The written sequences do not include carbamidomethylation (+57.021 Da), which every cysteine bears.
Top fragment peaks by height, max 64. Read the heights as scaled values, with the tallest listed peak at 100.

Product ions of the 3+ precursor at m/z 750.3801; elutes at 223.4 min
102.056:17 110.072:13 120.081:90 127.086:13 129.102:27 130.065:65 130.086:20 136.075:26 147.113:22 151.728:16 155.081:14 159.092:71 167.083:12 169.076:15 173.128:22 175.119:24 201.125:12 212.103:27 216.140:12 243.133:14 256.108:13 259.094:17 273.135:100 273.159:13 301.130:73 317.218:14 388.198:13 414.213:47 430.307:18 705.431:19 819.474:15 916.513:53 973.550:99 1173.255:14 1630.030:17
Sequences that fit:
1. NWIEEVTGM[+15.9949]SIGPNFQLGLK (90%)
Molecular formula: C101H157N25O31S
Calculated monoisotopic mass: 2248.1198 Da
Precursor mass error: -0.6 ppm
Explained intensity: 71%
Cleavages seen: 8 of 19
From protein: Calponin-3 (CNN3, Q15417)
Location: 34-53
Precursor neutral mass: 2248.118 Da
Residues whose order the peaks leave open: N1-W2, E4-I11, G12-P13, F15-Q16, G18-L19
Ions assigned:
mz,ion
273.14,a2
973.55,y9
120.08,imm. F
301.13,b2
159.09,imm. W
414.21,b3
212.10,internal PN
129.10,y1-H2O
173.13,internal VT-CO
147.11,y1
130.09,y1-NH3
705.43,y6
430.31,y4
102.06,imm. E
259.09,internal EE
819.47,y7
317.22,y3
155.08,internal GP
243.13,internal IE
127.09,internal GP-CO
201.13,internal VT

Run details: The sample was sourced from Homo sapiens. Cells stimulated with interleukin 1-beta, fractionated into cytoplasmic fraction; proteins digested for bottom-up data-dependent LC-MS/MS on a Q Exactive Orbitrap; MaxQuant label-free quantification. Experimental condition: strain: HUVEC (primary human umbilical vein endothelial cells); material: endothelial cells; treatment: interleukin 1-beta; extract: cytoplasmic fraction; method: Q Exactive, data-dependent acquisition, label-free. Cleavage enzyme: trypsin. The fragments were produced by HCD.